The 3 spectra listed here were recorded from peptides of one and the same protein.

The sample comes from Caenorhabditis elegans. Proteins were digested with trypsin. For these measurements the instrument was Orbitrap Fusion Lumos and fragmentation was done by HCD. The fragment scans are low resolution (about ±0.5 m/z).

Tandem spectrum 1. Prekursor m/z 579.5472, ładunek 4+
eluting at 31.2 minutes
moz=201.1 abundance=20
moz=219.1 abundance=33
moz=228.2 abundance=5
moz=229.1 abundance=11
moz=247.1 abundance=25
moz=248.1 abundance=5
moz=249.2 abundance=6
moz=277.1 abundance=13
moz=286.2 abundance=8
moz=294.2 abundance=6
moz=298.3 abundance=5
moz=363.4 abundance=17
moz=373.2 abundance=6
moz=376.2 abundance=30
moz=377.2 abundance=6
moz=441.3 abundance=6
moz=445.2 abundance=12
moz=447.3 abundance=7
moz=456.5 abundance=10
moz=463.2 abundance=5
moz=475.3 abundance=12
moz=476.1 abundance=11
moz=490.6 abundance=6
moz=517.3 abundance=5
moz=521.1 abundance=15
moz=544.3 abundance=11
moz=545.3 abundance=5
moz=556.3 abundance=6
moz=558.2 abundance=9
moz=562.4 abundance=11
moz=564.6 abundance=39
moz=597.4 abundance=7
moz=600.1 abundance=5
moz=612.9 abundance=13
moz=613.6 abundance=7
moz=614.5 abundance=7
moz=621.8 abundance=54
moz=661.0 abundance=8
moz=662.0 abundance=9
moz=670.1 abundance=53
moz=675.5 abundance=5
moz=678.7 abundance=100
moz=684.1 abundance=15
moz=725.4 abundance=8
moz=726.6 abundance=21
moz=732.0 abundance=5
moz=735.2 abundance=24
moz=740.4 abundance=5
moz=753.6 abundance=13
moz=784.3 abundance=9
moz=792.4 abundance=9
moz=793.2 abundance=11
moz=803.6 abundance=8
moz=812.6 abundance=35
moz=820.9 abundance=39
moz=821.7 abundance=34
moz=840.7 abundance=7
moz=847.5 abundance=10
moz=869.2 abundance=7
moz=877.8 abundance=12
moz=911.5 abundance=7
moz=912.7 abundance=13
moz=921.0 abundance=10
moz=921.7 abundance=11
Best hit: VFEVSLGDLNNSEADFRKFK, probability 99%
Assigned peaks:
a2	219.1
b2-H2O	229.1
b2	247.1
y2-NH3	277.1
y2	294.2
y5 2+	363.4
b3	376.2
b3 isotope	377.2
y7 2+	456.5
b4	475.3
b5-H2O	544.3
b5-H2O isotope	545.3
b5	562.4
y9 2+	564.6
y10 2+	621.8
b6	675.5
y11 2+	678.7
y5	725.4
y12 2+	735.2
y13 2+	792.4
y14 2+	820.9
b8	847.5
y15 2+	877.8
y7	911.5
y16 2+	921.0

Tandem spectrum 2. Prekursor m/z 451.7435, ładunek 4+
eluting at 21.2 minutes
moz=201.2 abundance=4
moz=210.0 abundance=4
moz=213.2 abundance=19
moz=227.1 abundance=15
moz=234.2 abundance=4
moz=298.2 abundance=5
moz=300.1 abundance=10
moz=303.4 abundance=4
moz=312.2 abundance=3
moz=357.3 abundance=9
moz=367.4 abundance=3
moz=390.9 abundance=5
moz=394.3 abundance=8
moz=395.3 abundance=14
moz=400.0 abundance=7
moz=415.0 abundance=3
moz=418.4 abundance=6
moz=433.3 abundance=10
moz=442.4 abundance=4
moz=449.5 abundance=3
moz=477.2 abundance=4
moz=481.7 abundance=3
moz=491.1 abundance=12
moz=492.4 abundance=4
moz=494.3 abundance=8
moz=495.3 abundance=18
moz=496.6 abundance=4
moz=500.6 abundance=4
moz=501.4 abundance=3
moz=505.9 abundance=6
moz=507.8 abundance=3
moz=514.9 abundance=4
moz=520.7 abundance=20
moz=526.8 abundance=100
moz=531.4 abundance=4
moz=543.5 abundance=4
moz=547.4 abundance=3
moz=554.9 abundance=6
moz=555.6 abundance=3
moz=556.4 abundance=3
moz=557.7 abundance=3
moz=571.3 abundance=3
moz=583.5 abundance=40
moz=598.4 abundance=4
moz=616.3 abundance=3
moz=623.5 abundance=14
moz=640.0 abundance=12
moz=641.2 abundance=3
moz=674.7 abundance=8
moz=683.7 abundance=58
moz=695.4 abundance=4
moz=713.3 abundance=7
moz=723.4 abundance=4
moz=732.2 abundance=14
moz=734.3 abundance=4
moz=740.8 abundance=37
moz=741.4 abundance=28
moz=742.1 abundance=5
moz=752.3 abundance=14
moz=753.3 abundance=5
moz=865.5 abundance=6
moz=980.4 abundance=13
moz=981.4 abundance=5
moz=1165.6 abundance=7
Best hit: LIPDSIGKDIEKTC[Carbamidomethyl]SK, probability 99%
Assigned peaks:
b2	227.1
y2	234.2
y3	394.3
y7 2+	433.3
y4-H2O	477.2
y8 2+	491.1
y4	495.3
y14-H2O 3+	520.7
b10 2+ or y14 3+	526.8
y9 2+	554.9
y10 2+	583.5
y5	623.5
y11 2+	640.0
y12-H2O 2+ or y12-NH3 2+	674.7
y12 2+	683.7
y13-H2O 2+ or y13-NH3 2+	732.2
y6-H2O	734.3
y13 2+	740.8
y6	752.3
y6 isotope	753.3
y7	865.5
y8	980.4
y8 isotope	981.4
y10	1165.6

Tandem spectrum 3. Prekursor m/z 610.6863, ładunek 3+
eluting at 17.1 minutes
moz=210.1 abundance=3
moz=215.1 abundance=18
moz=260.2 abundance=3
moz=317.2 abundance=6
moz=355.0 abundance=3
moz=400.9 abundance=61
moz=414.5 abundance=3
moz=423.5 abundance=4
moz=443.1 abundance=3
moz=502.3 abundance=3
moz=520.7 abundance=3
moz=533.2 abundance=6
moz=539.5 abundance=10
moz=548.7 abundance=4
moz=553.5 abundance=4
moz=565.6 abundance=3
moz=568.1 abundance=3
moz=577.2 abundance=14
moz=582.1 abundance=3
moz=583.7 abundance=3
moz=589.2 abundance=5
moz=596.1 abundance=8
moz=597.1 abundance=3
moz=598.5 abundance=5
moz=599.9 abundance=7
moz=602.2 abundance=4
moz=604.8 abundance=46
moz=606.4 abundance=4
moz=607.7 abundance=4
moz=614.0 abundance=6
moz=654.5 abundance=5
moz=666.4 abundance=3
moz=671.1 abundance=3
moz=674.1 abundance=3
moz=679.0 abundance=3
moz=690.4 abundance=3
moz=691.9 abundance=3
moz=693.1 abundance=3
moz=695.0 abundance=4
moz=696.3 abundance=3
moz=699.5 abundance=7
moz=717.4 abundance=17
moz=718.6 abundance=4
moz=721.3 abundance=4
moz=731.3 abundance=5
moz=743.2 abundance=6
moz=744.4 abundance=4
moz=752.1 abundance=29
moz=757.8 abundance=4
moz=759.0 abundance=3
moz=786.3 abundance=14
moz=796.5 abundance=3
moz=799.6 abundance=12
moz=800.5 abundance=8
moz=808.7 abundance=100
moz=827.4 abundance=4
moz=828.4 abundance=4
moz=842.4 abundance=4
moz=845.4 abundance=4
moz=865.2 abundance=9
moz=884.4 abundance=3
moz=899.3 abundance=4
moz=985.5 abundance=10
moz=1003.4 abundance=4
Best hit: TLINRTQGTKIASEGLK, probability 99%
Assigned peaks:
b2	215.1
y2	260.2
y3	317.2
y5	533.2
y15 3+	539.5
y16 3+	577.2
b5	598.5
p-H2O 3+	604.8
b11 2+	614.0
y13 2+	695.0
y7	717.4
y7 isotope	718.6
y14 2+	752.1
b15 2+	786.3
y15-H2O 2+ or a7	799.6
y15 2+	808.7
y8	845.4
y16 2+	865.2
b8	884.4
b9	985.5
y10	1003.4

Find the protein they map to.
Small ribosomal subunit protein eS1 (rps-3A, P48154).

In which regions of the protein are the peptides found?
TLINRTQGTKIASEGLK (45-61), VFEVSLGDLNNSEADFRKFK (64-83), LIPDSIGKDIEKTCSK (186-201).

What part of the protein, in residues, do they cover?
21% (53 of 257 residues).